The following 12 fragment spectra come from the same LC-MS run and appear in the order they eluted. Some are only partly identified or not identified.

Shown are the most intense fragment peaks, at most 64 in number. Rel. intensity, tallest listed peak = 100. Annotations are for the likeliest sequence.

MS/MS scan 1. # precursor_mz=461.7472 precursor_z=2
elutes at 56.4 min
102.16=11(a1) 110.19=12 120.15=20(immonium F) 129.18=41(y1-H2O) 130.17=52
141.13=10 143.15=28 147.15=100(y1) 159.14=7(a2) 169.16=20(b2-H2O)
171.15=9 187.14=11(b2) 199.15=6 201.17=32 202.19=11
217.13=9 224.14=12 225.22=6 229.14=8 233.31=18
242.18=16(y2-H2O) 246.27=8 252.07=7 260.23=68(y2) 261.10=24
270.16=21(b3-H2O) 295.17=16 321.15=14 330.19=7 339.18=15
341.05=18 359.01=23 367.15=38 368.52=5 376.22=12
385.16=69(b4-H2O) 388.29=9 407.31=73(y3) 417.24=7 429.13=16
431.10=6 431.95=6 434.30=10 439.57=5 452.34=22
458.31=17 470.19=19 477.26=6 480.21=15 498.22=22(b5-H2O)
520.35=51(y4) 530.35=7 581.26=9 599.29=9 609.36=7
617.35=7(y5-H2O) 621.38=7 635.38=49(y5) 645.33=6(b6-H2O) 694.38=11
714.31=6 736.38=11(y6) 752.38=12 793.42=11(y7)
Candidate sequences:
1. EGTDLFLK (99%)
Calculated monoisotopic mass: 921.4807 Da
Explained intensity: 50%
Residues the ladder does not order: none

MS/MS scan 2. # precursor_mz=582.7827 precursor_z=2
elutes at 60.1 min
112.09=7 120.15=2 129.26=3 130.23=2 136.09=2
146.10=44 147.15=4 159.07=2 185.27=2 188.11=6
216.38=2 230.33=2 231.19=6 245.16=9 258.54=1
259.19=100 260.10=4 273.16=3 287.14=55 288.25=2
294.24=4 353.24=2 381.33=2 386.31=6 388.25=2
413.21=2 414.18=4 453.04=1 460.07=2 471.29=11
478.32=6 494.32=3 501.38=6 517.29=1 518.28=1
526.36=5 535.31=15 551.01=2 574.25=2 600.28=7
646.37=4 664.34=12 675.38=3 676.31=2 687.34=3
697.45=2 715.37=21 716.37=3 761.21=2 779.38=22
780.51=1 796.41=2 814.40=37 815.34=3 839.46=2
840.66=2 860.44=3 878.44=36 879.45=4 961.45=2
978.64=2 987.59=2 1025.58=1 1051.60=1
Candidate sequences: no peptide assigned

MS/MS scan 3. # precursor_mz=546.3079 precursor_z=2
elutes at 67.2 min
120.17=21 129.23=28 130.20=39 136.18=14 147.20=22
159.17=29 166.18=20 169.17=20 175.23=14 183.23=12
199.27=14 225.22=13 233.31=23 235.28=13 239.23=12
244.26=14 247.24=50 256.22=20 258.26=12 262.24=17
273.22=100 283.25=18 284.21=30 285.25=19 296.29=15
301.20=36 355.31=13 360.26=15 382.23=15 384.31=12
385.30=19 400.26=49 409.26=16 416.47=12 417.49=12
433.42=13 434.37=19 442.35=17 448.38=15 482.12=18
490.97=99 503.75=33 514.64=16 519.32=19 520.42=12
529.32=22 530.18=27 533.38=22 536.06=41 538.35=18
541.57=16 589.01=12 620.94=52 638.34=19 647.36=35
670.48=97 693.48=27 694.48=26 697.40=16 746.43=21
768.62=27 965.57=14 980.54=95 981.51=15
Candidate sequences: no confident match

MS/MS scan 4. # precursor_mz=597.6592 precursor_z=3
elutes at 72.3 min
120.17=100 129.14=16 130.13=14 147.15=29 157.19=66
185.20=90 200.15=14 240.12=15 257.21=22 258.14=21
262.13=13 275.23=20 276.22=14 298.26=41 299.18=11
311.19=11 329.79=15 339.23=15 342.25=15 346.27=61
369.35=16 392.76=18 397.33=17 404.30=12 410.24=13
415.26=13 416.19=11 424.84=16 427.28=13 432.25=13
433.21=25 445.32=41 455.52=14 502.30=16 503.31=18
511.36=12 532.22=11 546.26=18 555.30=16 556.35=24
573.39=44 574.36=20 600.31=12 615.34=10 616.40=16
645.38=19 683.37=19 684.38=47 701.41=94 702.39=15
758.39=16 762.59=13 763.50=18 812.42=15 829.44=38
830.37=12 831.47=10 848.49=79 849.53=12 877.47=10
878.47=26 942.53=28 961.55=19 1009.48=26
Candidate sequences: unassigned

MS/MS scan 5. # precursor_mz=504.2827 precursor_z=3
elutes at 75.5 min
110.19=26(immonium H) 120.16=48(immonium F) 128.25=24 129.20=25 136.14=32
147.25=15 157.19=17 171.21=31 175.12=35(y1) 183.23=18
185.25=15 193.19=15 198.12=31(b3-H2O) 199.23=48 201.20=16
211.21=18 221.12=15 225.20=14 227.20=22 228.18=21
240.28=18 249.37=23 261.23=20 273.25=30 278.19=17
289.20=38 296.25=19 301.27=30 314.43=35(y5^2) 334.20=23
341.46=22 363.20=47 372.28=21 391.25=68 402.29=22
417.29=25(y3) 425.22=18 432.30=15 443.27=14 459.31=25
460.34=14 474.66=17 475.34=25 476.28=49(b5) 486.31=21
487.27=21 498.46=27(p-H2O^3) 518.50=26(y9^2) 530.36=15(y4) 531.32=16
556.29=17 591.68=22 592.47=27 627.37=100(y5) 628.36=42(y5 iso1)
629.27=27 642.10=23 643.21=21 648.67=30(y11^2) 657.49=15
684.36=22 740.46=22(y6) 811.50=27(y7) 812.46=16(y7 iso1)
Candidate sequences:
1. GSALFSHALPILER (99%)
Calculated monoisotopic mass: 1509.8304 Da
Explained intensity: 33%
Residues the ladder does not order: G1-A3, L4-F5, S6-H7, L12-E13

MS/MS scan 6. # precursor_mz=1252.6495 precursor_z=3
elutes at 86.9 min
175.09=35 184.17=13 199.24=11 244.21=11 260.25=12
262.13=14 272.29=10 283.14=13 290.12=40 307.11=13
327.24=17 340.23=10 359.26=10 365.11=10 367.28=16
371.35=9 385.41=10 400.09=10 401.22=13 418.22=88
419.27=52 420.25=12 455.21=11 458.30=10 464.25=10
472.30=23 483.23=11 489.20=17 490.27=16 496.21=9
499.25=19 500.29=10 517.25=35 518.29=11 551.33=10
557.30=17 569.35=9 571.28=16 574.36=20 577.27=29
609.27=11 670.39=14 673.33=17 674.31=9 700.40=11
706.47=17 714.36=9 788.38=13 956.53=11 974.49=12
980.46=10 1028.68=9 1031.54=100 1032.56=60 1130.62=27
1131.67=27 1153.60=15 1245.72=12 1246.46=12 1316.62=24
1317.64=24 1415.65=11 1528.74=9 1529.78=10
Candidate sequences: none found

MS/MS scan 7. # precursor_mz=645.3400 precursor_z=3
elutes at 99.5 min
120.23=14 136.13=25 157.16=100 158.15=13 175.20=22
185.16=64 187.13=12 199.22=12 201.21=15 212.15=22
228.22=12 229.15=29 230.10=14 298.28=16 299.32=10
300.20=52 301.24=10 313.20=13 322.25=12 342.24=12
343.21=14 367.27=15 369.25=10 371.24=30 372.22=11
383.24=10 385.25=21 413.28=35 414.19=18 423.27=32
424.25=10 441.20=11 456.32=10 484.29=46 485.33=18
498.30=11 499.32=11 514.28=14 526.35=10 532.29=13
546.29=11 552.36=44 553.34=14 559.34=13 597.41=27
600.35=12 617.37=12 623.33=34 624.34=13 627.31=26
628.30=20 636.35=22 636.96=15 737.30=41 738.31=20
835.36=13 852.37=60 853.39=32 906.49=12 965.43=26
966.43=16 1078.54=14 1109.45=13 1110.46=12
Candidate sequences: none found

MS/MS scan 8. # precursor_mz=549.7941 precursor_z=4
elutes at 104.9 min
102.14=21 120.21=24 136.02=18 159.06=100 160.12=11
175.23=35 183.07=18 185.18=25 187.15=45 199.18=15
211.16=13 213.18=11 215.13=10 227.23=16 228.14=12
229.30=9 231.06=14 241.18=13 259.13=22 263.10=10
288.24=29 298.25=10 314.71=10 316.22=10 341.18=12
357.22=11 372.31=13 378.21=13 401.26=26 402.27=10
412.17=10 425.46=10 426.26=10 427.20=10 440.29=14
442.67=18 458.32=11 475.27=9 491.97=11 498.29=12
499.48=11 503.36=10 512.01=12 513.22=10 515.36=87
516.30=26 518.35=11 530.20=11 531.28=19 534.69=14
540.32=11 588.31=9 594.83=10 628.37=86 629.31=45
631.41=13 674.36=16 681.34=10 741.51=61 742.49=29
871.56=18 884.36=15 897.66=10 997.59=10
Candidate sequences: unassigned

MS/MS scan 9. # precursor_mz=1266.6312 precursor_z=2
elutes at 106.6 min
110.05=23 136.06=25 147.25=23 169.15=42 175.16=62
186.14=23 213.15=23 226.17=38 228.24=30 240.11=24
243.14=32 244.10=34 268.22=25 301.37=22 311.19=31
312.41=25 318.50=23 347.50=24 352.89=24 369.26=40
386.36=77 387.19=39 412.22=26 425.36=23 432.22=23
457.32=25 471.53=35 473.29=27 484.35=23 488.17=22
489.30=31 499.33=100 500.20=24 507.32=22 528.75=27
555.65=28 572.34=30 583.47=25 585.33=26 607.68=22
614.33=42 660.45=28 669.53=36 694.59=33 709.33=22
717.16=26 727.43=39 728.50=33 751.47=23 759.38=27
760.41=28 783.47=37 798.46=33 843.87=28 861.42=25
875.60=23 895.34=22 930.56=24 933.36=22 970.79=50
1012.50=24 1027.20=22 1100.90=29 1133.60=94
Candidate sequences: none found

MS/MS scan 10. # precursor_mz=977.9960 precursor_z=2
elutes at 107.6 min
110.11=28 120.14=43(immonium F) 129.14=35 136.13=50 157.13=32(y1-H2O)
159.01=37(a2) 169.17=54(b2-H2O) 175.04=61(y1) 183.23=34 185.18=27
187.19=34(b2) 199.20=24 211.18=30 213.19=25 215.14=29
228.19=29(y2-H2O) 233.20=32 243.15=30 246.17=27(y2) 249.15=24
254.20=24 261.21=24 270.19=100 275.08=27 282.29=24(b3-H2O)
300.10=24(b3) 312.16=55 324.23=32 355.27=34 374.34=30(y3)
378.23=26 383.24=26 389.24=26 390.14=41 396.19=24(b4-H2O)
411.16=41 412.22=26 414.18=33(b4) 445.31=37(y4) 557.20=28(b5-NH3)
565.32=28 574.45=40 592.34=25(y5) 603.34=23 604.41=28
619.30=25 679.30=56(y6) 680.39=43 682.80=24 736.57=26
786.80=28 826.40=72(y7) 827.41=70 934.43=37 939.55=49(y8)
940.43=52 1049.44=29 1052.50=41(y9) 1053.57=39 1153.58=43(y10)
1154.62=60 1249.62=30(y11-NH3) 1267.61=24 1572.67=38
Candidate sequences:
1. EGINC[+57.0215]NLTLLFSFAQAR selected as M+1 (90%)
Calculated monoisotopic mass: 1952.9778 Da
Explained intensity: 36%
Residues the ladder does not order: E1-G2, C5-L7

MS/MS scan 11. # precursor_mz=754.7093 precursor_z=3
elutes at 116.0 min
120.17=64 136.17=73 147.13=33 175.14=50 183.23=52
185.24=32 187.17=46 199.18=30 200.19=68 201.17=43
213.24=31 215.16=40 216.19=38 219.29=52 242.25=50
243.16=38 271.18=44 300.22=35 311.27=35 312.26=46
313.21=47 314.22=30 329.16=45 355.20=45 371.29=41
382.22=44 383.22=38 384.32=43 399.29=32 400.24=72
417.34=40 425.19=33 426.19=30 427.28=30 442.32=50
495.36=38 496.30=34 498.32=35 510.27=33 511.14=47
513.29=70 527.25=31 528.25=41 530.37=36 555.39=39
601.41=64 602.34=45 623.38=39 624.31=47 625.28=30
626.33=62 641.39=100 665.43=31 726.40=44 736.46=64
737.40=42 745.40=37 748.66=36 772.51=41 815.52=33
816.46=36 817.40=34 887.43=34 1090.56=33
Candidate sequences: none found

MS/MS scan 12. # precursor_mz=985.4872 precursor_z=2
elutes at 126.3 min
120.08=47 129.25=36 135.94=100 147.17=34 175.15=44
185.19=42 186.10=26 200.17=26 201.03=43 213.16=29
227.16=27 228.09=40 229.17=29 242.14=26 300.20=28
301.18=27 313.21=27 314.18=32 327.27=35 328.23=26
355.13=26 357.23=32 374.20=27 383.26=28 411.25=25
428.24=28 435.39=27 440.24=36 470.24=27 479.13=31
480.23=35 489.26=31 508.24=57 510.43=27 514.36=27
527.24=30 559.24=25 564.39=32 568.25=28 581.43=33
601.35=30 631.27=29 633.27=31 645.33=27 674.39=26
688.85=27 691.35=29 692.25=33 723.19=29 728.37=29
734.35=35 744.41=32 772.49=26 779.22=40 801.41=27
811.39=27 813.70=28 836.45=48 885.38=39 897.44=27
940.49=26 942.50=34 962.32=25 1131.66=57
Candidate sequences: unidentified

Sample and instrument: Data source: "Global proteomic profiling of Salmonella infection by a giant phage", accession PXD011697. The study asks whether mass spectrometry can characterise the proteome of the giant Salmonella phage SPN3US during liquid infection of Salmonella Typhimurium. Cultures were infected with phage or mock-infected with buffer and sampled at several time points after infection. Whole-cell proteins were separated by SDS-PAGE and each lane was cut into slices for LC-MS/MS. Experimental condition: organism: Salmonella enterica serovar Typhimurium; material: cells; medium: M9CA medium with glucose. Digest: trypsin. The instrument in this experiment was Orbitrap Fusion Lumos. Low-resolution MS/MS; allow 0.5 m/z on fragment masses.